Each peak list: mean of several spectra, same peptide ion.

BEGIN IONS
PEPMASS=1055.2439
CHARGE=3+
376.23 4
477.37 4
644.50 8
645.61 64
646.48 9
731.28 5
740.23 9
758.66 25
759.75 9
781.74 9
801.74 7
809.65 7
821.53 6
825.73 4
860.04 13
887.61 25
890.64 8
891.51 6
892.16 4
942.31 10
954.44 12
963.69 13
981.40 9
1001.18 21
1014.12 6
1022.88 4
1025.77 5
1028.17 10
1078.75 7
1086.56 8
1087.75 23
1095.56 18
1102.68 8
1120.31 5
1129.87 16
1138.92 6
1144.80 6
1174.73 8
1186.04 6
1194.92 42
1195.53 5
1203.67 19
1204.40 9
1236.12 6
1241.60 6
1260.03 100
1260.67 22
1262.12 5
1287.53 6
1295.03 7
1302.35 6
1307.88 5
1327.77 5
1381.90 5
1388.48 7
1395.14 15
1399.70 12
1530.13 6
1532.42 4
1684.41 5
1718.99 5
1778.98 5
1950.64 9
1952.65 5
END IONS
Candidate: [+229.1629]-TALQDAASVSLLM[+15.9949]ATTEAAVSELPATK[+229.1629] 90%
Formula: C131[13C]8H237N31[15N]2O47S
Cleavages seen: 9 of 26
Stretches of unproven order: T1-L12, M13-T15, T16-A18, A19-V20, P24-A25
Fragment matches:
ion	m/z
y(1)	376.23
y(2)	477.37
y(4)	645.61
y(4) isotope	646.48
y(5)	758.66
y(5) isotope	759.75
b(15)^2	860.04
y(6)	887.61
b(20)^2	1095.56
y(9)	1144.80
b(22)-H2O^2 or y(22)-H2O^2	1194.92
b(22)^2 or y(22)^2	1203.67
b(23)^2	1260.03
y(11)-NH3	1327.77
b(26)^2	1395.14
b(12)	1399.70
b(15)	1718.99

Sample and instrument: Material from Zea mays was analysed. The method of fragmentation was CID. Fragment tolerance: 0.5 m/z.